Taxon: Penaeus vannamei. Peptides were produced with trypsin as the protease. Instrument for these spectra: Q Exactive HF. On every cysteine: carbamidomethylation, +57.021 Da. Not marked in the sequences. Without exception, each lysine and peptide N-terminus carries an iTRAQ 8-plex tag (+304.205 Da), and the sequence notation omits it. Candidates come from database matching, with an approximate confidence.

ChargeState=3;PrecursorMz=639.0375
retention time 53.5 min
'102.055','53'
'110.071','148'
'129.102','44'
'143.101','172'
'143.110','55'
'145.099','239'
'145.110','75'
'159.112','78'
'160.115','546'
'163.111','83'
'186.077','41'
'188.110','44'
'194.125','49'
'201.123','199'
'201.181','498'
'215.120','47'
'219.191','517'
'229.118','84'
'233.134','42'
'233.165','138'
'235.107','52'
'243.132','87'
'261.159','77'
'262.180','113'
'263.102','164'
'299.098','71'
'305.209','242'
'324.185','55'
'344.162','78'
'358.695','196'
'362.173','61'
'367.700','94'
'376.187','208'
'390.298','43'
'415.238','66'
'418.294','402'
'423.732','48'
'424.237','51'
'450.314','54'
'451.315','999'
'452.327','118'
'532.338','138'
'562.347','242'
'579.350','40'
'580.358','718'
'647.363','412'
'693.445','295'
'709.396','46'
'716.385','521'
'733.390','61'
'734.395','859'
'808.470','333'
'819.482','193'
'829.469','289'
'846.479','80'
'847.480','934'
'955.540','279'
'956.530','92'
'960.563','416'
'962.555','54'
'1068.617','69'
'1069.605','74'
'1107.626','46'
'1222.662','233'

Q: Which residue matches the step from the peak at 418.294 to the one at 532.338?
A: Gap of 114.044 observed, consistent with residue mass 114.043 for asparagine (N).

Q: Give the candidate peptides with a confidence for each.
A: INDSILFDLEK (prob. 99%)

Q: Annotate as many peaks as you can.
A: y1 (451.32); y2 (580.36); y3 (693.45); y4 (808.47); y5 (955.54); y6 (1068.62); b1 (418.29); b2 (532.34); b3 (647.36); b4 (734.40); b5 (847.48); b6 (960.56); b7 (1107.63); b8 (1222.66); y2-H2O (562.35); b4-H2O (716.39); b5-H2O (829.47); a1 (390.30); a5 (819.48); internal SI (201.12); internal DL (229.12); internal LF-CO (233.17); internal FD-CO (235.11); internal LE (243.13); internal LF (261.16); internal FD (263.10); internal LFD (376.19); immonium E (102.06); cleaved tag (305.21)

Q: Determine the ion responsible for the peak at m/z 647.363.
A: Assignment for m/z 647.363: b3, i.e. the first 3 residues (IND), charge 1+.

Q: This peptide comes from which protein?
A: 40S ribosomal protein S4 (C7M84_008122, A0A3R7MZN0), residues 156 to 166.